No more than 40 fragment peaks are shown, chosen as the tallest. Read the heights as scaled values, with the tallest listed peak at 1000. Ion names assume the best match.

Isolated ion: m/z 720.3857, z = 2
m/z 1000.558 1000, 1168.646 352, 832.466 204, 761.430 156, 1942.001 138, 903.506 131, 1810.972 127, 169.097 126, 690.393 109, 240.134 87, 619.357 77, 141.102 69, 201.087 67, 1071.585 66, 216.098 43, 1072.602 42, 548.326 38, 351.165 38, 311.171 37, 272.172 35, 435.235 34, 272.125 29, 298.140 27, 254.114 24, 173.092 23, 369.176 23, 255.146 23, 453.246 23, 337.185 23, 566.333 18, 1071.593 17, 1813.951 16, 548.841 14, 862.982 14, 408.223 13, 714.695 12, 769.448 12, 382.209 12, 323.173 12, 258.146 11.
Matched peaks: y2 +PR 272.172 | y3 +Y 435.235 | y5 +AL 619.357 | y6 +A 690.393 | y7 +A 761.430 | y8 +A 832.466 | y9 +A 903.506 | y10 +P 1000.558 | y11 +A 1071.593 | y12 +P 1168.646 | b2 +EA 201.087 | b3 +A 272.125 | b4 +P 369.176 | y2-NH3 255.146 | y8-NH3²⁺ 408.223 | b3-H2O 254.114 | b4-H2O 351.165 | a2 173.092 | internal-AP-CO 141.102 | internal-AP 169.097 | internal-AAP 240.134 | internal-AAPA 311.171 | internal-APAP 337.185 | internal-PAAAA 382.209 | internal-PAAAAA 453.246
Proposed peptide: EAAPAPAAAAALYPR, probability 99%
Elemental formula: C65H102N18O19
Cleavages seen: 11 of 14
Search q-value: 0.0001
Protein match: Signal transducing adapter molecule 1 (LOC113493098, A0A7E5VEJ8)
Organism: Trichoplusia ni

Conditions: Species listed for the study: Spodoptera frugiperda and Trichoplusia ni. The sample: strain: High Five; material: cells; extract: tryptic peptides, high pH reversed-phase prefractionated; method: MaxQuant Andromeda peak list, HCD FTMS. Enzyme: trypsin. Fragments with a clear isotope pattern were recalculated as singly charged ions.